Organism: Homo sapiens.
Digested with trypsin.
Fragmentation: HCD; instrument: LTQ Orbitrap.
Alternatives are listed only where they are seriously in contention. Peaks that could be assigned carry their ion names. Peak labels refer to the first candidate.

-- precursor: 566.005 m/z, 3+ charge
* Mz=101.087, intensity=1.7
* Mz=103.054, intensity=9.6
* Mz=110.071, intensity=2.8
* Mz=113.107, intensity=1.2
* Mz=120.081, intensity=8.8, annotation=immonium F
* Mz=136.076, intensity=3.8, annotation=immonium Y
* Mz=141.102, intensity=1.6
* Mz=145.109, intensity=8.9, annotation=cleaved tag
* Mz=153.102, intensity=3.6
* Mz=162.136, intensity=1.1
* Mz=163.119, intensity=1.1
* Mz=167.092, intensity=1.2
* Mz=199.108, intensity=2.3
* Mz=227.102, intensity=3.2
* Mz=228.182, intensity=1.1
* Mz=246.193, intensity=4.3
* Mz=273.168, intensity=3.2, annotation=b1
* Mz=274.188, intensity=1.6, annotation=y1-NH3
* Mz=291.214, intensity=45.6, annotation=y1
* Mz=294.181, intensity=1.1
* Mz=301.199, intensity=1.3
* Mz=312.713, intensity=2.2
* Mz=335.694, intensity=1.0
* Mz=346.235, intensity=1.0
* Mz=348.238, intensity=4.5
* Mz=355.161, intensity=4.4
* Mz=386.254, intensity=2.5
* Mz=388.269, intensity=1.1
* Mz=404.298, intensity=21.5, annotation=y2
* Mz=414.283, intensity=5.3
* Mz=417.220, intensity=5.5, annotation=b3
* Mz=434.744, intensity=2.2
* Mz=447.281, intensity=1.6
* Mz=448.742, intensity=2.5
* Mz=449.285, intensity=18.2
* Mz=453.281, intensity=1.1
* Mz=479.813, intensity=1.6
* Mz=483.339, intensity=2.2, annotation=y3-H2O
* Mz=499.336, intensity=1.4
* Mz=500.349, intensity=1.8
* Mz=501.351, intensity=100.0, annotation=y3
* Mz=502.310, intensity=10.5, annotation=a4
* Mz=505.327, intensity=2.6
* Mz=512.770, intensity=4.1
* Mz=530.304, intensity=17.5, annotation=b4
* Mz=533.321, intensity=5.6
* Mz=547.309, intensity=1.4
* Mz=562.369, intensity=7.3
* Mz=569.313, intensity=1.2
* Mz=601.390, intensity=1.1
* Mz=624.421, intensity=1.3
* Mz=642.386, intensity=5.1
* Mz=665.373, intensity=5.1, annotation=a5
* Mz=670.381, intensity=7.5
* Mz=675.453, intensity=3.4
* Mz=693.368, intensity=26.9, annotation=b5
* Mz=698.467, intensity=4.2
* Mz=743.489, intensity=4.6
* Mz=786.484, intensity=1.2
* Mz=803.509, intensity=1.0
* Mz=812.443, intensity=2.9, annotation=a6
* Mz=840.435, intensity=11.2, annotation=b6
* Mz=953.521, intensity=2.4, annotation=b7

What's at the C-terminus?
Lysine (K)

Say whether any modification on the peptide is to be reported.
Yes, the peptide is modified: an iTRAQ 4-plex tag on the N-terminus, glutarylation on K8 and an iTRAQ 4-plex tag on K11.

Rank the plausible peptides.
[iTRAQ4plex]-QSGLYFIK[Glutaryl]PLK[iTRAQ4plex]
Certainty: 0.90
Other contenders: none

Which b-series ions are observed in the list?
b1, b3, b4, b5, b6 and b7.

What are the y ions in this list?
y1, y2 and y3.

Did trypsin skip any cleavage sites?
Zero missed sites.

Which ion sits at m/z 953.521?
The annotation at m/z 953.521 is b7, which stands for the first 7 residues (QSGLYFI), charge 1+.